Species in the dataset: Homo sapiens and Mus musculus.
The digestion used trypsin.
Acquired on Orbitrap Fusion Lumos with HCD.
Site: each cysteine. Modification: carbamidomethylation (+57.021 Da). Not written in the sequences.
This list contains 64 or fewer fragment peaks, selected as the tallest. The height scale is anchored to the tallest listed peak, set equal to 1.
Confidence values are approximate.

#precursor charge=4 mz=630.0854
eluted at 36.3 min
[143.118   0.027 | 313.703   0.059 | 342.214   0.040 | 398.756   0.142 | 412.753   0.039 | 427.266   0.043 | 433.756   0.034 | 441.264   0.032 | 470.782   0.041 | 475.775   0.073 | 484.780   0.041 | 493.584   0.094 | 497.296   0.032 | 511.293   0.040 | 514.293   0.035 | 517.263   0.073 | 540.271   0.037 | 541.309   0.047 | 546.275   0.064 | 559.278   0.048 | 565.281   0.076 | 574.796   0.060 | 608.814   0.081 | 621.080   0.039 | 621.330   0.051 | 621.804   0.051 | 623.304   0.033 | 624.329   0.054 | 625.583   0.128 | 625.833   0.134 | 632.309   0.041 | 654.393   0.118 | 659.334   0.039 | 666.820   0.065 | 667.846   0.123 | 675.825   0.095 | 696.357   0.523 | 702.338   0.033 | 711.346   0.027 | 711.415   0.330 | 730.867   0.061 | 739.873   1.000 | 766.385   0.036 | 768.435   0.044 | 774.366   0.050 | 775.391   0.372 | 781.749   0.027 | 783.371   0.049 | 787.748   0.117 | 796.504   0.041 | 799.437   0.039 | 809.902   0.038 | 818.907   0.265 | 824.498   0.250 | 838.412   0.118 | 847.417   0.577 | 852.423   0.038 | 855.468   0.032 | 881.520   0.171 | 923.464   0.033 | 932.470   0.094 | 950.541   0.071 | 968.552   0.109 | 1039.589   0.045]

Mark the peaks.
b_8^2: 412.753
b_9^2: 441.264
b_10-18^2: 475.775
b_10^2: 484.780
y_14^3: 493.584
b_11-18^2: 511.293
y_15^3: 517.263
b_5: 541.309
y_17^3: 565.281
y_10^2: 574.796
y_11^2: 624.329
prec-18^4: 625.583
prec-17^4: 625.833
b_6: 654.393
y_12-17^2: 659.334
y_12^2: 667.846
y_13^2: 696.357
b_7: 711.415
y_14-18^2: 730.867
y_14^2: 739.873
y_15-18^2: 766.385
y_15^2: 775.391
y_23^3: 787.748
a_8: 796.504
y_16-18^2: 809.902
y_16^2: 818.907
b_8: 824.498
y_17-18^2: 838.412
y_17^2: 847.417
b_9: 881.520
y_19-18^2: 923.464
y_19^2: 932.470
b_10-18: 950.541
b_10: 968.552
b_11: 1039.589

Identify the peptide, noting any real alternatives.
GVDRLLGLGSASGSVGRVAMSREDK, probability 0.99

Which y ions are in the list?
y10, y11, y12, y13, y14, y15, y16, y17, y19 and y23.

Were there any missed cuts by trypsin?
Count: 3. Location: after R4, R17 and R22.

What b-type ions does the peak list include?
b5, b6, b7, b8, b9, b10 and b11.

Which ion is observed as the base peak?
The peak at m/z 739.873 is y_14^2: the last 14 residues (SGSVGRVAMSREDK), charge 2+.